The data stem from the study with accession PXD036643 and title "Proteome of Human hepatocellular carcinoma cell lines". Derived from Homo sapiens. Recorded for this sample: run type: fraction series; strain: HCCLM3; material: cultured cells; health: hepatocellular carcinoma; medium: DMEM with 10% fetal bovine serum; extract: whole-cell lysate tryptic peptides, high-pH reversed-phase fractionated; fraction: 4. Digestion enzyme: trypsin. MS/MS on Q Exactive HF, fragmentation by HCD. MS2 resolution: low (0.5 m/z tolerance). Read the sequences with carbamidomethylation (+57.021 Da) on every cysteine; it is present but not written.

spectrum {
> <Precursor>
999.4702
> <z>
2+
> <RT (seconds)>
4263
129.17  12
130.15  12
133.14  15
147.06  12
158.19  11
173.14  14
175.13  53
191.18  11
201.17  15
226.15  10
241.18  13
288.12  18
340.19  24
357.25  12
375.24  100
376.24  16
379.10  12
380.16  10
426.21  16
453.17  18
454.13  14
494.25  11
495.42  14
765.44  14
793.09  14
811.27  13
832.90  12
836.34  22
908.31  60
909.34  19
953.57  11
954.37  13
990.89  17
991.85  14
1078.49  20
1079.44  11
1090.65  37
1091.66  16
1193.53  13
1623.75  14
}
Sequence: VGCNPNEDVAIFAVDSLR, carrying a sodium ion in place of a proton (+21.982 Da) at an undetermined site
Confidence: toss-up, 40%
Lower-ranked matches: another sequence or form (toss-up, 60%)
Observed mass: 1996.926 Da
Annotated peaks:
ion	m/z
y3	375.24
b8	908.31
y1	175.13
y10	1090.65
b10	1078.49
b8 M+1	909.34
y2	288.12
y3 M+1	376.24
y10 M+1	1091.66
b15	1623.75
y3-H2O	357.25
a2	129.17
y1-NH3	158.19
b10 M+1	1079.44